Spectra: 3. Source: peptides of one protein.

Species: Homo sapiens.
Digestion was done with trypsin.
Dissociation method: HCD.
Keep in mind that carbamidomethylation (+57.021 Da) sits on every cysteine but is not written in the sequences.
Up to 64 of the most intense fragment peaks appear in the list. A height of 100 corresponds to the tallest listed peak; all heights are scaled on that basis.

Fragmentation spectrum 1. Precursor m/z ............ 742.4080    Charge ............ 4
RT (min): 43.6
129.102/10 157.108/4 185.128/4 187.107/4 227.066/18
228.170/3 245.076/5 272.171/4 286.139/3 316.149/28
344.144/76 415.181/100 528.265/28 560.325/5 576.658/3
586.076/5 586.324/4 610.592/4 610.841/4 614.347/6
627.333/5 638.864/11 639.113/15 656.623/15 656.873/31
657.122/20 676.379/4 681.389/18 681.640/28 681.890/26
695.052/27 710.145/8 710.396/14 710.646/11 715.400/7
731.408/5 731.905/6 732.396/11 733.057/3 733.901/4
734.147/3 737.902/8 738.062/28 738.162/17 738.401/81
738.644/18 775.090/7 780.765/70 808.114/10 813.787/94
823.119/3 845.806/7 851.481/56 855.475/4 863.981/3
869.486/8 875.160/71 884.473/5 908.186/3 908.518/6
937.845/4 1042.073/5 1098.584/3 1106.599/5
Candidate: (ac)-SDVAIVKEGWLHKRGEYIKTWRPR
Chance of being right: 0.99
Identified fragments: y1-H2O (157.11), internal-AI (185.13), b2-H2O (227.07), internal-VK (228.17), b2 (245.08), y2 (272.17), internal-DVA (286.14), a3 (316.15), b3 (344.14), b4 (415.18), b5 (528.27), y8^2 (560.33), y4 (614.35), b6 (627.33), y21^4 (656.62), y21^4 iso1 (656.87), y21^4 iso2 (657.12), y22^4 (681.39), y22^4 iso1 (681.64), y22^4 iso2 (681.89), y16^3 (695.05), y23^4 (710.15), y23^4 iso1 (710.40), y23^4 iso2 (710.65), y5 (715.40), y11^2 (731.41), y11^2 iso1 (731.91), precursor-H2O^4 (737.90), y17^3 (738.06), b7-NH3 (738.40), y18^3 (780.77), y19^3 (813.79), y20^3 (851.48), y13-NH3^2 (855.48), y13^2 (863.98), y21^3 (875.16), b8 (884.47), y22^3 (908.19), y22^3 iso1 (908.52), y16^2 (1042.07), y17^2 (1106.60)

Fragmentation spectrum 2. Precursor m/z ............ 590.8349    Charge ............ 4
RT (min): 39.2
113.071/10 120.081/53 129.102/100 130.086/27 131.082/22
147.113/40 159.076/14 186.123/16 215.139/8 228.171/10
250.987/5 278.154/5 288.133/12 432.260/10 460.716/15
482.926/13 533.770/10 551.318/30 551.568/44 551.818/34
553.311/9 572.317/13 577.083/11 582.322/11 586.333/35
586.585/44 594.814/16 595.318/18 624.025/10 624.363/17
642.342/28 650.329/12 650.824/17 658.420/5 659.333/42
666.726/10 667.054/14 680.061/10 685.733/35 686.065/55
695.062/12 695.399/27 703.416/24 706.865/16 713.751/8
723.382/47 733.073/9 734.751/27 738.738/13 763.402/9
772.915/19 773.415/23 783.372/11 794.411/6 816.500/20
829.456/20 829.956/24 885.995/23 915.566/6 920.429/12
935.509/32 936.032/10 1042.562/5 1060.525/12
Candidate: GTFGKVILVKEKATGRYYAMK
Chance of being right: 0.99
Identified fragments: Imm-F (120.08), y1-H2O (129.10), y1-NH3 (130.09), a2 (131.08), y1 (147.11), b2 (159.08), internal-GK (186.12), internal-KV (228.17), y2 (278.15), b3-H2O (288.13), internal-FGKV (432.26), y19^4 (551.32), y19^4 iso1 (551.57), y19^4 iso2 (551.82), y14^3 (553.31), b6-H2O (572.32), precursor-H2O^4 (586.33), precursor-NH3^4 (586.59), y10^2 (594.81), y10^2 iso1 (595.32), y16^3 (624.03), y16^3 iso1 (624.36), y11-H2O^2 (650.33), y11-NH3^2 (650.82), y11^2 (659.33), y17^3 (666.73), y18^3 (685.73), y18^3 iso1 (686.07), b19^3 (695.06), b19^3 iso1 (695.40), b7 (703.42), y12^2 (723.38), y19^3 (734.75), b20^3 (738.74), y13^2 (772.92), y13^2 iso1 (773.42), b8 (816.50), y14^2 (829.46), y14^2 iso1 (829.96), y15^2 (886.00), b9 (915.57), y9 (1060.53)

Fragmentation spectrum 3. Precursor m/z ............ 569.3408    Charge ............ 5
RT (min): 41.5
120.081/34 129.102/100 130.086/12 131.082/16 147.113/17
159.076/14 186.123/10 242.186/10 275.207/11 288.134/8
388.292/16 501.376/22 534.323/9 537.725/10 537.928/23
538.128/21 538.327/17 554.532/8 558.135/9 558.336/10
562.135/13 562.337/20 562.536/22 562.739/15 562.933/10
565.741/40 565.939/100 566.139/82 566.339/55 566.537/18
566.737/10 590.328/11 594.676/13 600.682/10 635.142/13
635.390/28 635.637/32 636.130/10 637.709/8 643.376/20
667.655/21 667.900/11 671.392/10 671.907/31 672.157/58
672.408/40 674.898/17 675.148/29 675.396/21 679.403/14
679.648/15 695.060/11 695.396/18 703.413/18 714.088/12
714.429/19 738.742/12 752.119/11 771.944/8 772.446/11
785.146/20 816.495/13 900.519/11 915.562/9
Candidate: GTFGKVILVKEKATGRYYAMKILKK
Chance of being right: 0.99
Identified fragments: Imm-F (120.08), y1-H2O (129.10), y1-NH3 (130.09), a2 (131.08), y1 (147.11), b2 (159.08), y2 (275.21), b3-H2O (288.13), y3 (388.29), y4 (501.38), y23^5 (537.73), y23^5 iso1 (537.93), y23^5 iso2 (538.13), y23^5 iso3 (538.33), a6 (562.34), precursor-H2O^5 (565.74), precursor-NH3^5 (565.94), precursor-NH3^5 iso1 (566.14), precursor-NH3^5 iso2 (566.34), precursor-NH3^5 iso3 (566.54), b6 (590.33), y15^3 (600.68), y16^3 (643.38), b19^3 (695.06), b19^3 iso1 (695.40), b7 (703.41), y18^3 (714.09), b20^3 (738.74), y13^2 (771.94), y13^2 iso1 (772.45), b8 (816.50), y15^2 (900.52), b9 (915.56)

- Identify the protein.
  RAC-alpha serine/threonine-protein kinase (AKT1, P31749).

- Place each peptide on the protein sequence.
  SDVAIVKEGWLHKRGEYIKTWRPR (2-25), GTFGKVILVKEKATGRYYAMK (159-179), GTFGKVILVKEKATGRYYAMKILKK (159-183).

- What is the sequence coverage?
  A total of 49 of 480 residues (10%).